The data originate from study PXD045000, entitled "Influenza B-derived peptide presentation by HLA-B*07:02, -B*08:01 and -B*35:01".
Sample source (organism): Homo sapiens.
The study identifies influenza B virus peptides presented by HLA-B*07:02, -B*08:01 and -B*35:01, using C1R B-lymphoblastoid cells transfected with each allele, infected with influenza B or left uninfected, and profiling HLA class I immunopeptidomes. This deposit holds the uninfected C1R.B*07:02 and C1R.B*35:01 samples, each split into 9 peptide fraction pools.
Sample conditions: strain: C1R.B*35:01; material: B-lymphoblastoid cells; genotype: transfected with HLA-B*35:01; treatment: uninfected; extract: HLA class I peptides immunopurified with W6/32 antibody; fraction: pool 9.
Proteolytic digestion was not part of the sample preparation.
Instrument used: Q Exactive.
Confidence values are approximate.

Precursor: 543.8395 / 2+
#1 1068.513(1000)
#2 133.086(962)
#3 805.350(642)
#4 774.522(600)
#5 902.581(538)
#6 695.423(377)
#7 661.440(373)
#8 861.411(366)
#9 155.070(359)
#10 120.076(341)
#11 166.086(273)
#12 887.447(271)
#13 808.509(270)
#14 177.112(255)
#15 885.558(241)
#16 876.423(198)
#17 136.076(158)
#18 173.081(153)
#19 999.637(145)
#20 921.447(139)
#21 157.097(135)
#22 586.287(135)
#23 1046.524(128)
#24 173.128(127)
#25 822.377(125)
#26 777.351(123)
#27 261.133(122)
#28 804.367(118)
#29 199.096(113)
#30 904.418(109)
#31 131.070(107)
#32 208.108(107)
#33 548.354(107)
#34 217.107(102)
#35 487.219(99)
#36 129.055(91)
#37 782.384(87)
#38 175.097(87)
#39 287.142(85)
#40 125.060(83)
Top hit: SPQLLRIIF (0.99)
Molecular formula: C52H87N13O12; Share of listed intensity explained: 31%; Species: Homo sapiens; Precursor neutral mass: 1085.664 Da; Order taken from the database: none
Assignments:
mz,ion
157.097,a(2)
166.086,y(1)
548.354,y(4)
661.440,y(5)
695.423,b(6)
774.522,y(6)
808.509,b(7)
885.558,y(7)-NH3
902.581,y(7)
999.637,y(8)